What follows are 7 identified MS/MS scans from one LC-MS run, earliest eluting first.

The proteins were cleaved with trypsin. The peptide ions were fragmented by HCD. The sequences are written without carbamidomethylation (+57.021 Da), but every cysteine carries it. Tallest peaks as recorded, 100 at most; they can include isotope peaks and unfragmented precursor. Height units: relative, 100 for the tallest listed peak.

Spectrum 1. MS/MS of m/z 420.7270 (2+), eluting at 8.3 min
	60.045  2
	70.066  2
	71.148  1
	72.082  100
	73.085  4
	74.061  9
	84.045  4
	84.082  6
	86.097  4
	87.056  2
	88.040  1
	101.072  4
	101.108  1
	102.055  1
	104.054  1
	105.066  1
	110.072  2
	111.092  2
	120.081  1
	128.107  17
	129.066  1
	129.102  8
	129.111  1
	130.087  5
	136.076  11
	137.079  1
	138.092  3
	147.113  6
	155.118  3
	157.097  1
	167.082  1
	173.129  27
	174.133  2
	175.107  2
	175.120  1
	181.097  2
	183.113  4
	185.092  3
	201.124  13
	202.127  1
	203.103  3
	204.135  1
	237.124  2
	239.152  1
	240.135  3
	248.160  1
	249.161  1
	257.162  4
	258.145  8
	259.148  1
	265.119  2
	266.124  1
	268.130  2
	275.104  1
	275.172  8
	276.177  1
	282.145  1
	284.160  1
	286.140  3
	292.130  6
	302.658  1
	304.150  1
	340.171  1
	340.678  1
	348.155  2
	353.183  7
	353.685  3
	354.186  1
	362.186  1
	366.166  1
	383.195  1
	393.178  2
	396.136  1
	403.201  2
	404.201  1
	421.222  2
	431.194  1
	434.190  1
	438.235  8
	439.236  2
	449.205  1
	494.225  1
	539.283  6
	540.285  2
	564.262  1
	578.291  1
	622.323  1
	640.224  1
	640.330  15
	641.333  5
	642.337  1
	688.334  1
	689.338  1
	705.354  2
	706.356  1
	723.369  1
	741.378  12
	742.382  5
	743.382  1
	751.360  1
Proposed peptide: VTTTYQK (0.99)
Annotation:
72.082 Imm-V
73.085 Imm-V M+1
74.061 Imm-T
84.045 Imm-Q-NH3
84.082 Imm-K-NH3
101.072 Imm-Q
101.108 Imm-K
129.102 y1-H2O
130.087 y1-NH3
136.076 Imm-Y
137.079 Imm-Y M+1
147.113 y1
173.129 a2
174.133 a2 M+1
175.107 internal TT-CO
183.113 b2-H2O
185.092 internal TT-H2O
201.124 b2
202.127 b2 M+1
203.103 internal TT
237.124 internal TY-CO
257.162 y2-H2O
258.145 y2-NH3
259.148 y2-NH3 M+1
265.119 internal TY
275.172 y2
276.177 y2 M+1
284.160 b3-H2O
286.140 internal TTT-H2O
292.130 internal YQ
304.150 internal TTT
348.155 internal TTY-H2O
362.186 y6-H2O++
366.166 internal TTY
393.178 internal TYQ
438.235 y3
439.236 y3 M+1
494.225 internal TTYQ
539.283 y4
540.285 y4 M+1
622.323 y5-H2O
640.330 y5
641.333 y5 M+1
642.337 y5 M+2
723.369 y6-H2O
741.378 y6
742.382 y6 M+1
743.382 y6 M+2

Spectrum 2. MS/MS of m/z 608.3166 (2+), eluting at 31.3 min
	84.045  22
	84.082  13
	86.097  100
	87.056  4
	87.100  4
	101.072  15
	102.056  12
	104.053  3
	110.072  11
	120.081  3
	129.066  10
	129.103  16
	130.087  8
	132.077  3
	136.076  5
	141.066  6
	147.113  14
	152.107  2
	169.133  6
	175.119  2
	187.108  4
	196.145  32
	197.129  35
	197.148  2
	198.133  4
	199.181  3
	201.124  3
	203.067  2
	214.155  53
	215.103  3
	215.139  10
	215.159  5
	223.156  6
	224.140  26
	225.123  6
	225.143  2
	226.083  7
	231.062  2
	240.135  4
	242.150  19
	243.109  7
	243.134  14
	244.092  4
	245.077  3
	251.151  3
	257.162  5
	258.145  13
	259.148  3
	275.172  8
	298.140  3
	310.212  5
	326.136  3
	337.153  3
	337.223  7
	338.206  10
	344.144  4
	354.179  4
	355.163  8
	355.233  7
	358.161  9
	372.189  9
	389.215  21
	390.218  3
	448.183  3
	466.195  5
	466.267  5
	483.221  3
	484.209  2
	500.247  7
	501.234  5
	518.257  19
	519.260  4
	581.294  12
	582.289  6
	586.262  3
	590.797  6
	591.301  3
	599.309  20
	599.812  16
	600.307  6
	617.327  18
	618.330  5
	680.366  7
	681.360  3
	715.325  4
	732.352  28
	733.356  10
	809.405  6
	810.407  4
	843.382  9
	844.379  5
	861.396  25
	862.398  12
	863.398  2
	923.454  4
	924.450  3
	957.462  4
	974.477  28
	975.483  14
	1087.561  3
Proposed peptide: QLLEDVENQK (0.99)
Annotation:
84.045 Imm-E-H2O
84.082 Imm-K-NH3
86.097 Imm-L/I
87.056 Imm-N
87.100 Imm-L/I M+1
101.072 a1
102.056 Imm-E
129.103 y1-H2O
130.087 y1-NH3
147.113 y1
187.108 internal DV-CO
214.155 a2
215.103 internal DV
215.139 internal LE-CO
215.159 a2 M+1
224.140 b2-H2O
225.123 b2-NH3
225.143 b2-H2O M+1
226.083 internal EN-H2O
242.150 b2
243.109 internal NQ
243.134 internal LE
244.092 internal EN
245.077 internal ED
257.162 y2-H2O
258.145 y2-NH3
259.148 y2-NH3 M+1
275.172 y2
326.136 internal EDV-H2O
337.223 b3-H2O
338.206 b3-NH3
344.144 internal EDV
355.233 b3
358.161 internal LED
372.189 y3-NH3
389.215 y3
390.218 y3 M+1
466.267 b4-H2O
500.247 y4-H2O
501.234 y4-NH3
518.257 y4
519.260 y4 M+1
581.294 b5-H2O
599.309 b5
617.327 y5
618.330 y5 M+1
680.366 b6-H2O
715.325 y6-NH3
732.352 y6
733.356 y6 M+1
809.405 b7-H2O
810.407 b7-H2O M+1
843.382 y7-H2O
844.379 y7-H2O M+1
861.396 y7
862.398 y7 M+1
863.398 y7 M+2
923.454 b8-H2O
924.450 b8-H2O M+1
957.462 y8-NH3
974.477 y8
975.483 y8 M+1
1087.561 y9

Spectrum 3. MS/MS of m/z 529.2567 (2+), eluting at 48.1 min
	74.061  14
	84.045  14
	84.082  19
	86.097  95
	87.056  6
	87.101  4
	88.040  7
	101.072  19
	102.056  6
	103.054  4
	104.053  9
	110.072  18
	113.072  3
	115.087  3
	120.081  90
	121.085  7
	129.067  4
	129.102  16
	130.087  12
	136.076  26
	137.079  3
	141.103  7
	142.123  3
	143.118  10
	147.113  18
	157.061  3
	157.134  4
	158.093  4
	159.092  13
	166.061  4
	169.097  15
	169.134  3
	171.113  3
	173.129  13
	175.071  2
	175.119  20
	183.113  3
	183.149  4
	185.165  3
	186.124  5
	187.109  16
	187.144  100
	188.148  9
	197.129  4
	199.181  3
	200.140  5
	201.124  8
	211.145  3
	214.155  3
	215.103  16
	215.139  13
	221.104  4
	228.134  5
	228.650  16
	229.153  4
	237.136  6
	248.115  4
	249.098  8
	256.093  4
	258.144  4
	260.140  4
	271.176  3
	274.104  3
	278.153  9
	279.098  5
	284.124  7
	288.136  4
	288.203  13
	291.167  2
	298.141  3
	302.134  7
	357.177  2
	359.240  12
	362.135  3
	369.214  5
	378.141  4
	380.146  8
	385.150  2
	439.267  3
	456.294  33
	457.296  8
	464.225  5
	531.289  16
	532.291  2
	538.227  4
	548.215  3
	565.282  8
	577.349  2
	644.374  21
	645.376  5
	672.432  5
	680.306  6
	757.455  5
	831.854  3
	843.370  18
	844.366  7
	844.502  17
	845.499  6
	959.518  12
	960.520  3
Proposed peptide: TLYDTWMK (0.99)
Annotation:
74.061 a1
84.082 Imm-K-NH3
86.097 Imm-L/I
87.101 Imm-L/I M+1
88.040 Imm-D
104.053 Imm-M
129.102 y1-H2O
130.087 y1-NH3
136.076 Imm-Y
137.079 Imm-Y M+1
147.113 y1
159.092 Imm-W
187.144 a2
188.148 a2 M+1
197.129 b2-H2O
215.139 b2
260.140 y2-H2O
278.153 y2
362.135 internal YDT-H2O
380.146 internal YDT
565.282 y4
680.306 y5
843.370 y6
844.366 y6 M+1

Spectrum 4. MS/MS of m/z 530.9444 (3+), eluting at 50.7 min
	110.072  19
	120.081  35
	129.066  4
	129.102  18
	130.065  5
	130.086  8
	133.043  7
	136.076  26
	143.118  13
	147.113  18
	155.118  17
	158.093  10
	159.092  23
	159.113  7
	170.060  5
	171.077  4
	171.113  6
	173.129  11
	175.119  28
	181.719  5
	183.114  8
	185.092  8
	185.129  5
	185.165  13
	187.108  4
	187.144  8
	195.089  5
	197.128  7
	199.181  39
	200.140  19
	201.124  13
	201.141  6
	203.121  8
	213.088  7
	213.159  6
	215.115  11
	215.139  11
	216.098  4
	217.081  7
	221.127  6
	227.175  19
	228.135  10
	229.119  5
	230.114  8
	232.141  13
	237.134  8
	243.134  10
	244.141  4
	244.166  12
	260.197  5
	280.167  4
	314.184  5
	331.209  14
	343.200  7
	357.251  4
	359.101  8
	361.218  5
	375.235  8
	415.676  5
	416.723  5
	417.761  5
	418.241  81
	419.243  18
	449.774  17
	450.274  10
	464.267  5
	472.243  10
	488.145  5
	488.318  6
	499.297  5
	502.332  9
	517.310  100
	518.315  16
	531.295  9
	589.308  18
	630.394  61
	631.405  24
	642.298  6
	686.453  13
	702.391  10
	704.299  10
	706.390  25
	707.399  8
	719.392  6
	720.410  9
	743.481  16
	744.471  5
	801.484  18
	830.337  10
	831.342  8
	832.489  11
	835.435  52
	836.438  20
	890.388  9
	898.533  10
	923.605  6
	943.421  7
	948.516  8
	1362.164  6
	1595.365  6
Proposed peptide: QTLECDTLLVSVGR (0.99)
Annotation:
133.043 Imm-C(cam)
158.093 y1-NH3
175.119 y1
213.088 b2-NH3
215.115 y2-NH3
230.114 b2
232.141 y2
314.184 y3-NH3
331.209 y3
343.200 b3
418.241 y4
419.243 y4 M+1
472.243 b4
499.297 y5-H2O
517.310 y5
518.315 y5 M+1
630.394 y6
743.481 y7
830.337 b7-H2O
831.342 b7-H2O M+1
943.421 b8-H2O
Looks chimeric with: LLESMLLSR [z=2] - b2 227.175, y3 375.235, y4 488.318, y6 706.390, y7 835.435, y8 948.516

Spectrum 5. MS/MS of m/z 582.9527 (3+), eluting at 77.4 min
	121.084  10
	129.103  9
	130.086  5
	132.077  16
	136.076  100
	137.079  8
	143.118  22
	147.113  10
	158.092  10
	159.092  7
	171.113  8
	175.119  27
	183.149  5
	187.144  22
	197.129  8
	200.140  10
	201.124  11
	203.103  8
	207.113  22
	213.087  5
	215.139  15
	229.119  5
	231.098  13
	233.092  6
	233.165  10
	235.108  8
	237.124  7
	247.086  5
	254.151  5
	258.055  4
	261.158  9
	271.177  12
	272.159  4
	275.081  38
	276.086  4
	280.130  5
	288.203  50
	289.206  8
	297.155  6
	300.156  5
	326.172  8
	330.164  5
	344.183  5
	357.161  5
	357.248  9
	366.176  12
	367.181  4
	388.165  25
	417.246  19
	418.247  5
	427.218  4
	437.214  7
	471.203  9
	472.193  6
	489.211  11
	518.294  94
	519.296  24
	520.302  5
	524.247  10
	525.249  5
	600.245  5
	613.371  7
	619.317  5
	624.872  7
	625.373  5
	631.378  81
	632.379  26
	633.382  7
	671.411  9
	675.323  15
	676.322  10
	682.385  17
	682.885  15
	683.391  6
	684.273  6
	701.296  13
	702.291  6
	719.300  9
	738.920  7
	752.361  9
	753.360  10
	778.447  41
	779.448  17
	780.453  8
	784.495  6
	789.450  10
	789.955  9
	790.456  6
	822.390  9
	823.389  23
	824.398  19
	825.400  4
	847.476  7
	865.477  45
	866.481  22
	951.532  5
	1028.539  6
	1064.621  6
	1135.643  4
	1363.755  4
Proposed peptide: NCLTETYSFLTELR (0.99)
Annotation:
136.076 Imm-Y
137.079 Imm-Y M+1
158.092 y1-NH3
175.119 y1
187.144 internal LT-CO
197.129 internal LT-H2O
203.103 internal TE-CO
207.113 internal SF-CO
213.087 internal TE-H2O
215.139 internal LT
231.098 internal TE
233.165 internal FL-CO
235.108 internal SF
247.086 a2
258.055 b2-NH3
261.158 internal FL
271.177 y2-NH3
275.081 b2
276.086 b2 M+1
288.203 y2
289.206 y2 M+1
326.172 internal LTE-H2O
344.183 internal LTE
388.165 b3
417.246 y3
418.247 y3 M+1
471.203 b4-H2O
489.211 b4
518.294 y4
519.296 y4 M+1
520.302 y4 M+2
600.245 b5-H2O
613.371 y5-H2O
631.378 y5
632.379 y5 M+1
633.382 y5 M+2
701.296 b6-H2O
719.300 b6
778.447 y6
779.448 y6 M+1
780.453 y6 M+2
865.477 y7
866.481 y7 M+1
1028.539 y8
Looks chimeric with: DLHASLDAVFGGNWNK [z=3] - y1 147.113, b2 229.119, b3 366.176, b4 437.214, b5 524.247, y6 675.323, b7 752.361, y7 822.390

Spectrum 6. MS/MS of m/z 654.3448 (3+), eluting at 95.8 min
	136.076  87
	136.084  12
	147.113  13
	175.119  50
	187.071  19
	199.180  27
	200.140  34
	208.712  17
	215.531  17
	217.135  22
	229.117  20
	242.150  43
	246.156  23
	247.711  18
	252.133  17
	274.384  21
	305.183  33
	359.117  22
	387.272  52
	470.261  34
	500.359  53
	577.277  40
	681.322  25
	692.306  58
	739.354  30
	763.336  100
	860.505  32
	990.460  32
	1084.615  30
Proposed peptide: IQLLDQFLNIADAMEAR (0.90)
Annotation:
175.119 y1
242.150 b2
246.156 y2
470.261 internal QLLD
577.277 y5
681.322 y12-NH3++
692.306 y6
763.336 y7
990.460 y9

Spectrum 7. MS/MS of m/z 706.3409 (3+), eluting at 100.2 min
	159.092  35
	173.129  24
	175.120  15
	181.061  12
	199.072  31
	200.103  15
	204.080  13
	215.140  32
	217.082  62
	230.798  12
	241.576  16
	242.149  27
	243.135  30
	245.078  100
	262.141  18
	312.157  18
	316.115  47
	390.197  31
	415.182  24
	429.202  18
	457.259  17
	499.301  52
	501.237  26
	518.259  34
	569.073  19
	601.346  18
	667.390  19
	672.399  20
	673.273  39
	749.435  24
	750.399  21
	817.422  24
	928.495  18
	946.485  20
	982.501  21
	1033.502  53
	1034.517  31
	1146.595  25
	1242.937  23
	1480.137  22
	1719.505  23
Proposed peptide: DEIDEAVAQLSEWLQQDK (0.90)
Annotation:
159.092 Imm-W
200.103 internal AQ
215.140 internal EI-CO
217.082 a2
242.149 internal QL
243.135 internal EI
245.078 b2
262.141 y2
316.115 internal DEA
390.197 y3
415.182 internal DEAV
429.202 internal IDEA
501.237 y4-NH3
518.259 y4
673.273 b6
817.422 y6
1033.502 y8
1146.595 y9